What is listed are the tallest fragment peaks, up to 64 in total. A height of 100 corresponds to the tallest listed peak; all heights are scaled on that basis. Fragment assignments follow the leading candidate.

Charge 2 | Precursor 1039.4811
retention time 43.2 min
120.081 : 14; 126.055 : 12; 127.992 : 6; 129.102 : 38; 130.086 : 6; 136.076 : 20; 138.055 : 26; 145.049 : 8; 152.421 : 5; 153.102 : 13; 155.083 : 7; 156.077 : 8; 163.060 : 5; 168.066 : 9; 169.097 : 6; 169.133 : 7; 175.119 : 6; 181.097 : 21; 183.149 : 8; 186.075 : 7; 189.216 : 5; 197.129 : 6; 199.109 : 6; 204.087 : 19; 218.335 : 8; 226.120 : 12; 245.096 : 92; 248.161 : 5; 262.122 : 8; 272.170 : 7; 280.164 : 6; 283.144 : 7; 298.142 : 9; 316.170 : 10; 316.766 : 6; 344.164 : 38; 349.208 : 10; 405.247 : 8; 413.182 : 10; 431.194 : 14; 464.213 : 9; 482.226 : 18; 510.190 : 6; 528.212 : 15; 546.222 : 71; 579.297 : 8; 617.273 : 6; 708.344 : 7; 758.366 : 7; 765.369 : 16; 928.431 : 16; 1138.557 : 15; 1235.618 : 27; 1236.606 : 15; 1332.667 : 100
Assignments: 129.102 -> y1-18; 130.086 -> y1-17; 136.076 -> Imm-Y; 248.161 -> y2; 298.142 -> b3; 344.164 -> internal-PM(ox)V; 349.208 -> y3; 405.247 -> internal-PPPI; 431.194 -> internal-PM(ox)VS; 546.222 -> internal-PM(ox)VSD; 579.297 -> y5; 708.344 -> y6; 765.369 -> y7; 928.431 -> y8; 1138.557 -> y10; 1235.618 -> y11; 1332.667 -> y12
Rank 1: AEPM(ox)VSDPPPIYGETETTK
How sure: 0.99
Mods: oxidation on M4
Monoisotopic mass: 2076.9562 Da
Observed mass: 2076.948 Da
Stretches of unproven order: A1-P3, M4-D7, P10-I11, T15-E16, T18-K19

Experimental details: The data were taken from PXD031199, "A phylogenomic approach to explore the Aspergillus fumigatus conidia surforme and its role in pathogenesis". Sample conditions: material: conidial surface peptides (trypsin shaving); medium: potato dextrose agar. enzyme=trypsin. The experiment used Q Exactive HF as its mass spectrometer.